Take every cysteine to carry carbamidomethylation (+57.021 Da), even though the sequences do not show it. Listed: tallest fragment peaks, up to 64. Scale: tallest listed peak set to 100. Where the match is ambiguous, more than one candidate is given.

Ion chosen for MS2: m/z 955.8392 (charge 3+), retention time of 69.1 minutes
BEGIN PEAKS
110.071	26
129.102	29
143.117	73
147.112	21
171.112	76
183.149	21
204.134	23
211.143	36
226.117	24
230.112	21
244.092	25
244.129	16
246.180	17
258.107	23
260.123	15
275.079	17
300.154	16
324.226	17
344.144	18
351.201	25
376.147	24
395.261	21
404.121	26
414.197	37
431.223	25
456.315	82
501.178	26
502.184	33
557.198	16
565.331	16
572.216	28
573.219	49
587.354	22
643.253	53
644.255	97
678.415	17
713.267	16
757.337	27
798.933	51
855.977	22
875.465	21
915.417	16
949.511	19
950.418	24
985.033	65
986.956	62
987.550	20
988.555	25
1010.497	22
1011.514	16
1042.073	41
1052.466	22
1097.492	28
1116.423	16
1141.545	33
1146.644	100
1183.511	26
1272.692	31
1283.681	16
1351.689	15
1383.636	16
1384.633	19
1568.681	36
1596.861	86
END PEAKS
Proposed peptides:
1. AVENCPLIASTLPNEDKEALLMPIVK (0.90)
Modified residues: only the fixed ones | Molecular formula: C126H213N31O40S2 | Monoisotopic mass: 2864.5028 Da | Mass error: -2.4 ppm | Share of listed intensity explained: 41% | Bond coverage: 11 of 25 | Cleavage: one end was not made by the enzyme | Residues the ladder does not order: A1-V2, P6-I8, S10-L12, P13-L21, P23-I24
Peak labels: 147.112 -> y1, 246.180 -> y2, 456.315 -> y4, 587.354 -> y5, 1596.861 -> y14, 798.933 -> y14^2, 949.511 -> y17^2, 985.033 -> y18^2, 1146.644 -> y21^2, 1283.681 -> y23^2, 171.112 -> b2, 300.154 -> b3, 414.197 -> b4, 129.102 -> y1-H2O, 557.198 -> b5-NH3, 1351.689 -> b25-NH3^2, 143.117 -> a2, 260.123 -> internal-AST, 324.226 -> internal-PLI, 395.261 -> internal-PLIA, 404.121 -> internal-ENC

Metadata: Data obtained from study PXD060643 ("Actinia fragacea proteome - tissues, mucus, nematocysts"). Species sampled: Actinia fragacea. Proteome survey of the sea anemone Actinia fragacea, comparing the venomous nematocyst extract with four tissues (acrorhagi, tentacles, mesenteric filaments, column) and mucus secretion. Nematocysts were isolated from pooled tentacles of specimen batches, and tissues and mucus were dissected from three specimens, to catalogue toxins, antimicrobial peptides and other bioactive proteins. The sample: extract: SDT buffer protein extract, trypsin digest. Protease for the digest: trypsin. Note that the instrument was Q Exactive HF.